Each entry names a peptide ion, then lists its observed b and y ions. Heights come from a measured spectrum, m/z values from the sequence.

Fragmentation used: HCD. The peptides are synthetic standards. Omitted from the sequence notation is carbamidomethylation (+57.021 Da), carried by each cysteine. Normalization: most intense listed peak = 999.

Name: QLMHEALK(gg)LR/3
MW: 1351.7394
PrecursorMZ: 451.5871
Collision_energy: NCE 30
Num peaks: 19
175.119 370 y(1)
242.150 40 b(2)
265.674 40 y(3)++
288.203 919 y(2)
322.216 90 y(4)++
357.735 30 y(5)++
373.190 10 b(3)
422.256 10 y(6)++
490.785 500 y(7)++
510.249 30 b(4)
530.341 999 y(3)
556.306 270 y(8)++
612.848 90 y(9)++
643.425 669 y(4)
710.329 40 b(6)
714.462 609 y(5)
823.413 170 b(7)
843.505 400 y(6)
980.564 50 y(7)

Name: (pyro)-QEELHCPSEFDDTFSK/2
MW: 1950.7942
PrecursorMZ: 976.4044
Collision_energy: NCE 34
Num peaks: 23
147.113 270 y(1)
234.145 759 y(2)
241.082 200 b(2)
370.124 210 b(3)
381.213 320 y(3)
482.261 340 y(4)
597.288 260 y(5)
620.267 859 b(5)
712.315 110 y(6)
735.304 130 y(12)++
780.298 789 b(6)
859.383 200 y(7)
964.383 50 b(8)
988.426 100 y(8)
1075.458 160 y(9)
1093.426 280 b(9)
1172.511 999 y(10)
1240.494 110 b(10)
1332.541 380 y(11)
1355.521 80 b(11)
1469.600 110 y(12)
1470.548 170 b(12)
1571.595 100 b(13)

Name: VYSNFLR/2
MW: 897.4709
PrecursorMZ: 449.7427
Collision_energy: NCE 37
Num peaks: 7
175.119 350 y(1)
263.139 40 b(2)
288.203 60 y(2)
435.271 80 y(3)
549.314 130 y(4)
636.346 999 y(5)
799.410 380 y(6)